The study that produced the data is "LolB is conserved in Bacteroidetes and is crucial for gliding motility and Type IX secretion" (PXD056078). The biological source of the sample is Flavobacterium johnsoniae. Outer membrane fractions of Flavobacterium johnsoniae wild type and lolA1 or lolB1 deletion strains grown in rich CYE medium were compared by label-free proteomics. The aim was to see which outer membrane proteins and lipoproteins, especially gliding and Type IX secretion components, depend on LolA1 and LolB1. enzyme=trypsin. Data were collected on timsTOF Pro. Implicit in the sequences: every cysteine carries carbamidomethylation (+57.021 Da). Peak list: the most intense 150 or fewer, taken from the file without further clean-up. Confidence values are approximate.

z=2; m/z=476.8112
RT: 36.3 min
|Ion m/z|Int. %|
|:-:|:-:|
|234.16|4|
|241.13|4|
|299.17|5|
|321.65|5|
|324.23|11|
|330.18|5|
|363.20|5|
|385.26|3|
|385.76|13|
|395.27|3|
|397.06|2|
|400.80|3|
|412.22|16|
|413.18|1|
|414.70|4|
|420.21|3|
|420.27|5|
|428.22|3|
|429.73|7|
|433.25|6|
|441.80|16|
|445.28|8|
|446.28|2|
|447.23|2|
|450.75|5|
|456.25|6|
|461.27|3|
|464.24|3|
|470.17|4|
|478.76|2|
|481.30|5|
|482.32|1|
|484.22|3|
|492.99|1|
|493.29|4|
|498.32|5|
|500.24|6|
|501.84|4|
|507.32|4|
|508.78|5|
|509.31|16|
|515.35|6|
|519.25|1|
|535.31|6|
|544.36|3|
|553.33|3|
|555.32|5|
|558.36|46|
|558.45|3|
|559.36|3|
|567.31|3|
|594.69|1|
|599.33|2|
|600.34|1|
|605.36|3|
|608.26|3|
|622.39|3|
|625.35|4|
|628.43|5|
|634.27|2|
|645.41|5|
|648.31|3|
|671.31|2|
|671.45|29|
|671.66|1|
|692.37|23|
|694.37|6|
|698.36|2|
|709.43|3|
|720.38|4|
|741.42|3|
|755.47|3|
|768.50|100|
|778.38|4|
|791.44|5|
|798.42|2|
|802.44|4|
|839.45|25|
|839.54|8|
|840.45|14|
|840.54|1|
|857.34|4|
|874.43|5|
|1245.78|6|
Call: IAPIINAIK (99%)
Calculated monoisotopic mass: 951.6117 Da | Intensity explained: 39% | Bond coverage: 6 of 8 | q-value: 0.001 | Protein: UDP-N-acetylglucosamine 2-epimerase (Non-hydrolysing) (SAMN05444388_101907, A0A1M5HL43) | Location: 16-24 | Measured neutral mass: 951.608 Da | Order taken from the database: A7-K9
Fragment assignments: {"445.28": "y4+", "558.36": "y5+", "671.45": "y6+", "768.50": "y7+", "839.54": "y8+", "420.27": "y8++", "395.27": "b4+", "622.39": "b6+", "605.36": "b6-NH3+", "299.17": "internal INA", "324.23": "internal PII", "446.28": "y4+ isotope", "559.36": "y5+ isotope", "840.54": "y8+ isotope"}